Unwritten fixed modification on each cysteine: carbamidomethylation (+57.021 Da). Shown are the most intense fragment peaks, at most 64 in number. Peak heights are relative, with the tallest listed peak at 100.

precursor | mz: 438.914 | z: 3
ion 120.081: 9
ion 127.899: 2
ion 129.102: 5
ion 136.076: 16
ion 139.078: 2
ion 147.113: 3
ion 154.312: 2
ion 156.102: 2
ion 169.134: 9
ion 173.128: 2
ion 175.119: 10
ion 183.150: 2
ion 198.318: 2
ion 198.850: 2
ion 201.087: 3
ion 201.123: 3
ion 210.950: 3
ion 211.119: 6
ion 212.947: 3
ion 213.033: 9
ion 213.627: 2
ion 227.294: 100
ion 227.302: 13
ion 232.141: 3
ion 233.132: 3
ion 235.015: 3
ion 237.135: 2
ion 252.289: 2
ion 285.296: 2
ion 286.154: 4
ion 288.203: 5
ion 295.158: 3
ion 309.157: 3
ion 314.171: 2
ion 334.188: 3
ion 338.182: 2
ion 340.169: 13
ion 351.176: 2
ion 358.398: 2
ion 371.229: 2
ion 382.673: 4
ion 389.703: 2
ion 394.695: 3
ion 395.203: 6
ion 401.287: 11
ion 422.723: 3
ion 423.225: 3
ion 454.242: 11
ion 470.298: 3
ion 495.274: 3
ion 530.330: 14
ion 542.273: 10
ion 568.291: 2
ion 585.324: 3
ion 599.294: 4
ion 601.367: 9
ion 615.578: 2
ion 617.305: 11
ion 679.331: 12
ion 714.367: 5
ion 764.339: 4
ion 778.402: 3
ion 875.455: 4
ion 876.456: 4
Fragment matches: y1 +R (175.119); y2 +L (288.203); y3 +L (401.287); y4 +E (530.330); y5 +A (601.367); y7 2+ +N[+0.9840]E (423.225); b3 +KLE (371.229); b4 +V (470.298); b5 +N[+0.9840] (585.324); b6 +E (714.367)
Leading candidate: KLEVN[+0.9840]EAELLR
Certainty: 99%
Runners-up: n/a
Modified residues: deamidation on N5; Theoretical neutral mass: 1313.7191 Da; Matched intensity: 16%; Protein: Caveolae-associated protein 1 (CAVIN1, Q6NZI2); Taxon: Homo sapiens; Precursor neutral mass: 1313.720 Da

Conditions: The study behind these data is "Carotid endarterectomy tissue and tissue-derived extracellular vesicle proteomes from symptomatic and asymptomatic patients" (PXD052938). The origin of the sample is Homo sapiens. Digest: trypsin. Acquired on Orbitrap Exploris 480 with HCD.